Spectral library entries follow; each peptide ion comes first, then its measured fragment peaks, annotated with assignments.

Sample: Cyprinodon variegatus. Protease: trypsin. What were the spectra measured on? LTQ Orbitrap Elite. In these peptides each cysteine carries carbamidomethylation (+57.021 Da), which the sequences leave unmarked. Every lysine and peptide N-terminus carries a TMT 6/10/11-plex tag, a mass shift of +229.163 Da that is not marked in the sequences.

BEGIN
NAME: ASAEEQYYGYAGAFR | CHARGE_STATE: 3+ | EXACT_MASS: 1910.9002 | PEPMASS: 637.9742
        m/z  norm. int.         Ion
-----------------------------------
    101.071           8      imm(Q)
    102.055          13      imm(E)
    118.028           4
    119.289           5
    120.081           8      imm(F)
    132.635           5
    133.086           5
    135.634           5
    136.076         100      imm(Y)
    143.255           4
    150.128           4
    158.092          10     y1-NH3+
    159.287           4
    166.607           6
    171.754           6
    173.149           5
    175.119          15         y1+
    177.210           6
    180.368           5
    182.571           5
    210.104           6
    211.144           8
    221.092           5     int(YG)
    224.399           7
    224.882           4
    230.170          16     tag ion
    238.555           4
    245.496           4
    246.124           5
    248.180          18
    251.248          15
    255.248          17
    255.260          11
    257.268          14
    273.176          12
    300.985           5
    301.207           5         b1+
    305.161          11     y2-NH3+
    313.780           5
    343.868           5
    344.072           5
    366.202           5
    376.276           6
    384.433           5
    386.148           5
    388.239          11         b2+
    393.563           6
    405.708           5
    409.467           6
    429.089          49
    431.281           8         a3+
    450.246          11         y4+
    459.276          25         b3+
    469.882           5
    470.319           6
    492.300           5
    506.870           7
    521.281           7         y5+
    523.488           6
    531.820           8
    540.513           6
    542.241           6
    559.755           6
    560.324          14         a4+
    575.352           8
    588.319          50         b4+
    632.061           6
    655.914           6
    676.141           6
    682.618           6
    684.345          14         y6+
    692.836           6
    717.361          36         b5+
    739.092           7
    741.367          49         y7+
    775.632          10
    777.125           7
    798.467           6
    817.419           9         a6+
    844.449           6
    845.417          18         b6+
    851.432           7
    853.680           7
    901.338           7
    904.430          20         y8+
    927.551          11
    951.908           8
   1041.934           8
   1061.652           9
   1207.714           8
   1266.936           7
   1274.043          10
   1562.659           9
   1905.285          10
END
Reliability: 99%

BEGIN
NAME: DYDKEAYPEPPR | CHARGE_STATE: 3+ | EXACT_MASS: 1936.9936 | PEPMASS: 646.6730
        m/z  norm. int.         Ion
-----------------------------------
    112.087           4  imm(R-NH3)
    116.071           5
    136.076          17      imm(Y)
    143.118          12
    158.092           6     y1-NH3+
    162.779           3
    173.150           7
    175.119          43         y1+
    186.153           5
    212.139           7
    227.103           6
    230.170          46     tag ion
    251.248         100
    251.294           3
    253.242          80
    255.146          17     y2-NH3+
    255.249         100
    255.261          71
    257.255          50
    257.268          34
    261.269          29
    272.172           6         y2+
    273.213           4
    288.203           9
    309.194           3
    327.203           4
    345.197          11         b1+
    352.199          22     y3-NH3+
    358.229           6
    361.187           3
    369.225          56         y3+
    376.275           5
    378.991           3
    429.089          17
    445.679           5
    474.304           9
    487.306           3
    505.151           3
    541.302           3
    556.930           3
    558.343           3    int(KEA)
    572.362           3
    576.820          12
    590.312           3
    595.323          11         y5+
    596.992           3
    614.848           6
    623.290          26         b3+
    640.314           4
    658.852           3
    687.295           4
    717.534           3
    733.374           3
    758.379           4         y6+
    788.746           4
    795.557           3
    805.421           3
    817.538           3
    820.370           7
    823.402           3
    825.737           4
    829.418           6         y7+
    836.434           3
    893.449           3
    907.399           5
    919.237           3
    934.484           5
    952.460           3
    958.461           6         y8+
    967.760           3
   1023.489           3
   1024.492           6
   1093.086           4
   1109.588          22         b5+
   1121.541          13
   1134.570           7
   1136.566           7
   1137.589          10
   1138.551           6
   1142.572           4
   1161.580           7
   1162.606           3     b6-H2O+
   1180.626          43         b6+
   1189.558           4
   1239.077           4
   1278.453           3
   1291.707          28
   1315.695          28         a7+
   1343.689          35         b7+
   1411.644           3
   1525.734           4
   1538.427           4
   1541.790          11
   1623.741           4
   1627.745           6
   1629.752           8
   1633.024           4
   1781.870          17
   1784.887           8
   1945.690           5
END
Reliability: 99%

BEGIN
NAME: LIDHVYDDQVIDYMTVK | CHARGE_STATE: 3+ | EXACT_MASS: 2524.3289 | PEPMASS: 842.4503
        m/z  norm. int.         Ion
-----------------------------------
    101.071           1      imm(Q)
    110.071          20      imm(H)
    111.044           2
    132.081           1
    136.076           9      imm(Y)
    155.070           2
    183.113           2
    191.928           1
    223.581           1
    225.100           1
    230.170          14     tag ion
    231.149           1
    235.145           2  int(VY-CO)
    237.135           1     int(HV)
    243.124           2
    244.094           3     int(DQ)
    251.103           3  int(YD-CO)
    251.248          14
    255.249          13
    255.261          13
    261.269           6
    263.140           1     int(VY)
    265.164           5
    276.171           2
    279.097           4     int(YD)
    291.897           1
    315.260           3         a1+
    326.411           1
    331.175           2
    340.718           9
    343.254           7         b1+
    359.121           2    int(DDQ)
    376.276          19         y1+
    390.253           3
    392.182           1    int(IDY)
    394.125           5    int(YDD)
    411.153           3
    429.088           7
    445.722          10
    445.750           3
    456.338           6         b2+
    473.364           1
    475.344          10         y2+
    485.782           7        b6++
    499.382           1
    522.185           1   int(YDDQ)
    532.131           1
    532.368           1
    553.394           1
    570.367           1
    571.365          59         b3+
    576.392          17         y3+
    582.225           1
    600.317           3
    606.115           1
    630.247           1
    656.496           1
    677.747           1
    680.430           7         a4+
    683.935           1
    686.383           1
    690.416           1     b4-H2O+
    707.432          10         y4+
    708.423         100         b4+
    725.335           1
    726.071           1
    731.442           1
    750.708           1
    807.492          21         b5+
    854.221           1
    870.495           8         y5+
    878.121           1
    905.883           1
    923.570           2
    949.124           1
    966.781           2
    985.518          10         y6+
   1023.253           1
   1042.466           1
   1083.254           2
   1085.585          23         b7+
   1098.600           4         y7+
   1108.590           1
   1115.108           2
   1119.415           2
   1200.603          46         b8+
   1217.636          15
   1243.123           2
   1272.761           1
   1300.675           7         a9+
   1328.666          14         b9+
   1329.686           2
   1332.552           2
   1366.226           2
   1429.355           2
   1434.381           2
   1516.401           2
   1815.449           2
   1973.402           2
   1993.028           2
END
Reliability: 99%